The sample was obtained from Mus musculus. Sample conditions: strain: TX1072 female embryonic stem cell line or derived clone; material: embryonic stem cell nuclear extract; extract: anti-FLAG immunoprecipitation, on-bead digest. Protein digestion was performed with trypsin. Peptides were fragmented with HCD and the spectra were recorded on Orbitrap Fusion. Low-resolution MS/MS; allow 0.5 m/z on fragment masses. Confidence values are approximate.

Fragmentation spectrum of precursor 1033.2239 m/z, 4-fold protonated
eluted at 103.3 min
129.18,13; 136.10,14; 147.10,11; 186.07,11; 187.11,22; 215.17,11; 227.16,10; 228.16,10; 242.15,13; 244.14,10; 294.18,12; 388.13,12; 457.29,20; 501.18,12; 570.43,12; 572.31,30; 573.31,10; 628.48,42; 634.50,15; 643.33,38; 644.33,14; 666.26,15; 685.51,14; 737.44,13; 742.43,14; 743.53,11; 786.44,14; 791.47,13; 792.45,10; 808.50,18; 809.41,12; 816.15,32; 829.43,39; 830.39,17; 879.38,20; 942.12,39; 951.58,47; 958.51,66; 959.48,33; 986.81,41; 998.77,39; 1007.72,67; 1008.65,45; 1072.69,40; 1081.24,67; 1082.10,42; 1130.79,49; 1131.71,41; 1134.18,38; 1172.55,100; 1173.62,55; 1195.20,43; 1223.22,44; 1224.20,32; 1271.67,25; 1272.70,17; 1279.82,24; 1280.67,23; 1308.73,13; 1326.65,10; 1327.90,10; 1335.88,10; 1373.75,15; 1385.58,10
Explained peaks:
147.10	y1
294.18	y2
457.29	y3
572.31	y4
643.33	y5
742.43	y6
829.43	y7
958.51	y8
1172.55	y10
1271.67	y11
1385.58	y12
244.14	b2
388.13	b4
628.48	b11^2+
685.51	b12^2+
1007.72	b18^2+
1081.24	b19^2+
1130.79	b20^2+
986.81	b27^3+
129.18	y1-18
227.16	b2-17
786.44	b14^2+ or y14^2+
1279.82	y23^2+ or b23^2+
136.10	immonium Y
573.31	y4 13C
644.33	y5 13C
830.39	y7 13C
959.48	y8 13C
1173.62	y10 13C
1272.70	y11 13C
Possible peptides:
1. DQGSRHDSEQDNSDNNTIFVQGLGENVTIESVADYFK at M+1 | 40%
2. DQGSRHDSEQDNSDN[Deamidated]NTIFVQGLGENVTIESVADYFK | 15%
3. DQGSRHDSEQDN[Deamidated]SDNNTIFVQGLGENVTIESVADYFK | 10%
4. DQGSRHDSEQ[Deamidated]DNSDNNTIFVQGLGENVTIESVADYFK | 10%